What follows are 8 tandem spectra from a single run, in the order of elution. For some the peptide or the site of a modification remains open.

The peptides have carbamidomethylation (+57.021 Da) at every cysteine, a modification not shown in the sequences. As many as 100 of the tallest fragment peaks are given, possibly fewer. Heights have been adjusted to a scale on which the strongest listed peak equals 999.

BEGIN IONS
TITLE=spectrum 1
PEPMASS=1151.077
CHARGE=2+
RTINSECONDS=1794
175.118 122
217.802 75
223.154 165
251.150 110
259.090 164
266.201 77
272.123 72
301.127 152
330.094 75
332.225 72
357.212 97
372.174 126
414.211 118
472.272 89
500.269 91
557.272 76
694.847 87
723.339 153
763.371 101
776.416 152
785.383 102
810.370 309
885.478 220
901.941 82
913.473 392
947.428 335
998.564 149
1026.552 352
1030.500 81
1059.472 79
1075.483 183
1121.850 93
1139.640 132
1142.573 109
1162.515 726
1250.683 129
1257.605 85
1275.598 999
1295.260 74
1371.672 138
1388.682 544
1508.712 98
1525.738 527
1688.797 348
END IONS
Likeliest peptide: LKDE(+14.02)LYHIISQHSGQSFER
Est. probability: 90%
Elemental formula: C102H157N29O32
Bond coverage: 13 of 18
Precursor neutral mass: 2300.139 Da
Order taken from the database: L1-K2, G14-E18
Ion assignments:
175.118  y1
723.339  y6
810.370  y7
947.428  y8
1075.483  y9
1162.515  y10
1275.598  y11
1388.682  y12
694.847  y12++
1525.738  y13
763.371  y13++
1688.797  y14
1030.500  y17++
357.212  b3
500.269  b4
776.416  b6
913.473  b7
1026.552  b8
1139.640  b9
1257.605  y11-H2O
1371.672  y12-NH3
1508.712  y13-NH3
472.272  a4
885.478  a7
998.564  a8
1142.573  precursor-NH3++
223.154  internal HI-CO
251.150  internal HI
259.090  internal DE(+14.02)
301.127  internal YH
372.174  internal DE(+14.02)L
414.211  internal LYH
557.272  internal E(+14.02)LYH

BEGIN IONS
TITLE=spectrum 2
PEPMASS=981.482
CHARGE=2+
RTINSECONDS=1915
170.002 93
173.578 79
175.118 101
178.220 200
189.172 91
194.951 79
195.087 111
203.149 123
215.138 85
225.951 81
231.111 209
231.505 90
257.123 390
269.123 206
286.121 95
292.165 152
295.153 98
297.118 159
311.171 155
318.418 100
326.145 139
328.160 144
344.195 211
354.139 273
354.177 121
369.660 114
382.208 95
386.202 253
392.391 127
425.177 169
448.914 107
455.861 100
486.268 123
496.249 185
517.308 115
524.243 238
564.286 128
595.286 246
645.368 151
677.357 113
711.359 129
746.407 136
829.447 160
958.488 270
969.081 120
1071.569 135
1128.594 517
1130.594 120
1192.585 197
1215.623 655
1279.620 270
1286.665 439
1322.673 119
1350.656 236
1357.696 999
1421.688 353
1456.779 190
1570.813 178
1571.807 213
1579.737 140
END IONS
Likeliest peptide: AANAGGVAASGLEM(+15.99)TQNSIR(+28.03)
Est. probability: 85%
Runners-up: another sequence or form (confidence 15%)
Elemental formula: C79H136N26O30S
Bond coverage: 10 of 19
Precursor neutral mass: 1960.949 Da
Order taken from the database: A1-N3, G5-V7, G11-M14, N17-I19
Ion assignments:
203.149  y1
517.308  y4
645.368  y5
746.407  y6
1192.585  y10
1279.620  y11
1350.656  y12
1421.688  y13
711.359  y13++
257.123  b3
328.160  b4
829.447  y7-CH4SO
958.488  y8-CH4SO
1071.569  y9-CH4SO
1128.594  y10-CH4SO
1215.623  y11-CH4SO
1286.665  y12-CH4SO
1357.696  y13-CH4SO
1570.813  y16-CH4SO
425.177  b6-NH3
524.243  b7-NH3
595.286  b8-NH3
1571.807  y16-CH4SO 13C

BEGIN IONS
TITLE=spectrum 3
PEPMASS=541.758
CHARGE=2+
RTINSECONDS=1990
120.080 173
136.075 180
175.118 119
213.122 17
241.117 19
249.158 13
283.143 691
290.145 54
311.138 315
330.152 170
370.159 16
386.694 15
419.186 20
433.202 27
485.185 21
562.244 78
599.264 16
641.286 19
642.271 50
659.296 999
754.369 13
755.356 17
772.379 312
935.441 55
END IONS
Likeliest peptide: FYLPEE(+14.02)DR
Est. probability: 45%
Runners-up: FYLPE(+14.02)EDR (confidence 45%)
Localization is not certain.
Precursor neutral mass: 1081.501 Da
Ion assignments for the leading candidate:
175.118  y1
290.145  y2
433.202  y3
562.244  y4
659.296  y5
330.152  y5++
772.379  y6
386.694  y6++
935.441  y7
311.138  b2
641.286  y5-H2O
642.271  y5-NH3
754.369  y6-H2O
755.356  y6-NH3
283.143  a2
370.159  internal PEE(+14.02)
485.185  internal PEE(+14.02)D
120.080  immonium F
136.075  immonium Y

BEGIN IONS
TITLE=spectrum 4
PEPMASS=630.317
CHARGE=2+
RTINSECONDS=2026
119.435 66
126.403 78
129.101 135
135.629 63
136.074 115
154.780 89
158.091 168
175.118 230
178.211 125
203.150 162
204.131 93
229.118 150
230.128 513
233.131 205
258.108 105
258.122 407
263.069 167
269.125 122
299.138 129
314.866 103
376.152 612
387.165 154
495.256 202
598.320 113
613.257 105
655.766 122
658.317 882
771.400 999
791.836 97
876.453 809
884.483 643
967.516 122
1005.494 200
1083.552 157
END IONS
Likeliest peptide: LDM(+15.99)IIYYER(+28.03)
Est. probability: 85%
Runners-up: another sequence or form (confidence 15%)
Elemental formula: C58H90N12O17S
Bond coverage: 6 of 8
Precursor neutral mass: 1258.619 Da
Order taken from the database: L1-D2, Y7-E8
Ion assignments:
203.150  y1
495.256  y3
658.317  y4
771.400  y5
884.483  y6
229.118  b2
376.152  b3
967.516  y7-CH4SO
598.320  precursor-CH4SO++
263.069  internal DM(+15.99)
136.074  immonium Y

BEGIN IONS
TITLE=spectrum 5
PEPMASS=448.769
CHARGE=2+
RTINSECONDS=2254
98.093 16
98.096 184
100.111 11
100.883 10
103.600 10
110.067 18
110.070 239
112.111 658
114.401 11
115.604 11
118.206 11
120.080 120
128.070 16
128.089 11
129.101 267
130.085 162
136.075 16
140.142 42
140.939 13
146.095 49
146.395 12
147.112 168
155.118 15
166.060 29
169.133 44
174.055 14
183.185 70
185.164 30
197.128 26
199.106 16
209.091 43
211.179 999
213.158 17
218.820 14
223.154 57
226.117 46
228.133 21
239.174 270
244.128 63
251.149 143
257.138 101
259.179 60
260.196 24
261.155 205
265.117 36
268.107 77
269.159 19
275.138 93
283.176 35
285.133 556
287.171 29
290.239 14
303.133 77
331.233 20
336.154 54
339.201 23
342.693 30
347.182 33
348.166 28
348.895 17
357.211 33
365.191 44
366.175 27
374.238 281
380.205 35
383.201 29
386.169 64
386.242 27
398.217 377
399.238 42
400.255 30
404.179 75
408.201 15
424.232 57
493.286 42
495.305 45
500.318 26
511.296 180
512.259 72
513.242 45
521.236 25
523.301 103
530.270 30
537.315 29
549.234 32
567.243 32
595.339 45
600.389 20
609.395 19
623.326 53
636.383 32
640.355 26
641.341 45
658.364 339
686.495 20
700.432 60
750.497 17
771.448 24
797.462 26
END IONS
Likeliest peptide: (+26.02)-VLFHLNK
Est. probability: 85%
Runners-up: another sequence or form (confidence 15%)
Bond coverage: 6 of 6
Precursor neutral mass: 895.523 Da
Order taken from the database: none
Ion assignments:
147.112  y1
261.155  y2
374.238  y3
511.296  y4
658.364  y5
771.448  y6
239.174  b2
386.242  b3
523.301  b4
636.383  b5
129.101  y1-H2O
130.085  y1-NH3
244.128  y2-NH3
357.211  y3-NH3
493.286  y4-H2O
641.341  y5-NH3
98.096  a1
211.179  a2
495.305  a4
223.154  internal HL-CO
228.133  internal LN
251.149  internal HL
257.138  internal FH-CO
285.133  internal FH
365.191  internal HLN
398.217  internal LFH
512.259  internal FHLN
110.070  immonium H
120.080  immonium F

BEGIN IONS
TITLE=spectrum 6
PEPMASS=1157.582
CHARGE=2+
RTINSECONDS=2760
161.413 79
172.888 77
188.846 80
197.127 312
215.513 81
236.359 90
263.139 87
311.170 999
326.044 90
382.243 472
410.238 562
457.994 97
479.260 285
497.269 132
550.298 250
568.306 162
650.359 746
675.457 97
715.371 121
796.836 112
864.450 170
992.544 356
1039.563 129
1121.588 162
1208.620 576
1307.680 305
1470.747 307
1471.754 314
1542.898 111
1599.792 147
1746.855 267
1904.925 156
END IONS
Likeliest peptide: (+26.02)-LGNVSAFEYVSEKVDGALSFR
Est. probability: 90%
Bond coverage: 13 of 20
Precursor neutral mass: 2313.149 Da
Order taken from the database: L1-G2, V14-D15, G16-R21
Ion assignments:
650.359  y6
864.450  y8
992.544  y9
1121.588  y10
1208.620  y11
1307.680  y12
1470.747  y13
1599.792  y14
1746.855  y15
1904.925  y17
197.127  b2
311.170  b3
410.238  b4
497.269  b5
568.306  b6
715.371  b7
479.260  b5-H2O
550.298  b6-H2O
382.243  a4
263.139  internal YV
1471.754  y13 13C

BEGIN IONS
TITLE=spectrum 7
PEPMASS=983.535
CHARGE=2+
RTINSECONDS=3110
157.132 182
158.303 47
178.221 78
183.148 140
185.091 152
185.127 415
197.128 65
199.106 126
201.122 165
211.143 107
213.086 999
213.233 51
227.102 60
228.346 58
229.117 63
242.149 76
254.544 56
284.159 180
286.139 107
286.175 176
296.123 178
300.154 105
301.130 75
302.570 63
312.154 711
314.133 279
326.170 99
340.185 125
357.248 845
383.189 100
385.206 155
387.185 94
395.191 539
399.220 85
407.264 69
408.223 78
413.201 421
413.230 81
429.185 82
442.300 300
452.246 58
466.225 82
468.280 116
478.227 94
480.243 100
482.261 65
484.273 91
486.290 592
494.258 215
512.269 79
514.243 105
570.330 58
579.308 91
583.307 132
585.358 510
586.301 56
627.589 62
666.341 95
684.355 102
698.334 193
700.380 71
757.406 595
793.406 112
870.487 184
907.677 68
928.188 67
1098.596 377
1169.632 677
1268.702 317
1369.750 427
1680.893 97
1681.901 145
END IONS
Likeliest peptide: unassigned
Precursor neutral mass: 1965.055 Da

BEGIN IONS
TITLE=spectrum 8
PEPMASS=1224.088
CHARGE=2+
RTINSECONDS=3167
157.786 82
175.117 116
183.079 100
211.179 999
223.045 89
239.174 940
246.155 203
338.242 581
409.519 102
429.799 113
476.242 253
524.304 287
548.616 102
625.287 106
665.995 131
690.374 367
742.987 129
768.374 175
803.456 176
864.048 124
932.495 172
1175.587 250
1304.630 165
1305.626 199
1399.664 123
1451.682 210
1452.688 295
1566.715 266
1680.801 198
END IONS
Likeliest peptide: (+26.02)-VIVADEDLDFENEEITLTEAR
Est. probability: 90%
Bond coverage: 14 of 20
Precursor neutral mass: 2446.161 Da
Order taken from the database: V1-I2, A4-D5, E6-D7, N12-E13, T16-L17, T18-E19
Ion assignments:
175.117  y1
246.155  y2
476.242  y4
690.374  y6
803.456  y7
932.495  y8
1175.587  y10
1304.630  y11
1451.682  y12
1566.715  y13
239.174  b2
338.242  b3
524.304  b5
768.374  b7
211.179  a2
1305.626  y11 13C
1452.688  y12 13C

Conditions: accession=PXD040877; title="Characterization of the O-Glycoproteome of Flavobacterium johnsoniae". The biological material was derived from Flavobacterium johnsoniae UW101. Sample conditions: strain: UW101; material: soluble fraction; extract: SDS-PAGE gel bands, trypsin digest. Proteins were digested with trypsin. Spectra from Orbitrap Fusion Lumos.